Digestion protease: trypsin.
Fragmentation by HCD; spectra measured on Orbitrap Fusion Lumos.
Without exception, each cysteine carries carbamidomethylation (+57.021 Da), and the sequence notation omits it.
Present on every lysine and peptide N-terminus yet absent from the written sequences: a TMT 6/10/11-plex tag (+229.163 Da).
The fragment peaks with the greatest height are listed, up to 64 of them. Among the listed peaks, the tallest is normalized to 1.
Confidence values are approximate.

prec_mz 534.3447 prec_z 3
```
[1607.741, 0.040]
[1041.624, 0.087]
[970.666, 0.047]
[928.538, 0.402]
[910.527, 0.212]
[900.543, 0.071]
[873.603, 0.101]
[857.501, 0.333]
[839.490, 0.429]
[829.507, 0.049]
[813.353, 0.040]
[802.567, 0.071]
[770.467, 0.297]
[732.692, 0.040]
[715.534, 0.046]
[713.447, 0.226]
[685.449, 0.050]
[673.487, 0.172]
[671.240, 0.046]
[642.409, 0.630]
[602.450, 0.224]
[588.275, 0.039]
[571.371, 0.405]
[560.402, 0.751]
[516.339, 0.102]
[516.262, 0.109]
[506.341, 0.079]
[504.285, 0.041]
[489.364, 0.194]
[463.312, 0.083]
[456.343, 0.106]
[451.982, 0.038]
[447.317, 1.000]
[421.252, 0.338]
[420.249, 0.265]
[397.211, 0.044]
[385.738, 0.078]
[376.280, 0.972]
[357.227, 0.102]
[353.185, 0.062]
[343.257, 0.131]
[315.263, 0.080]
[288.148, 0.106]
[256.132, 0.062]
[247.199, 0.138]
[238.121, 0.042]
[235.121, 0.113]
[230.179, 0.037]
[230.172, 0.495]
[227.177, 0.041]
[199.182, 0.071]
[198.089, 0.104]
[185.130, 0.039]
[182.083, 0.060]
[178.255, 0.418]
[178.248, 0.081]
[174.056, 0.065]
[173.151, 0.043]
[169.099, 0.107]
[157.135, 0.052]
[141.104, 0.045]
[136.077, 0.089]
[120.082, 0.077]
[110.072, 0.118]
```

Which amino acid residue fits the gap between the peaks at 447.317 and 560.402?
Observed 113.085, residue mass 113.084, matched to leucine or isoleucine (L/I).

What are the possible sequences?
#1 ILDAAGSAILAK (prob. 0.99)

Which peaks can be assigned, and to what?
mz,ion
157.135,int AI-CO
185.130,int AI
199.182,int IL-CO
227.177,int IL
230.172,whole tag
315.263,a1
343.257,b1
376.280,y1
447.317,y2
456.343,b2
560.402,y3
571.371,b3
642.409,b4
673.487,y4
685.449,a5
713.447,b5
770.467,b6
829.507,a7
839.490,b7-H2O
857.501,b7
900.543,a8
910.527,b8-H2O
928.538,b8
1041.624,b9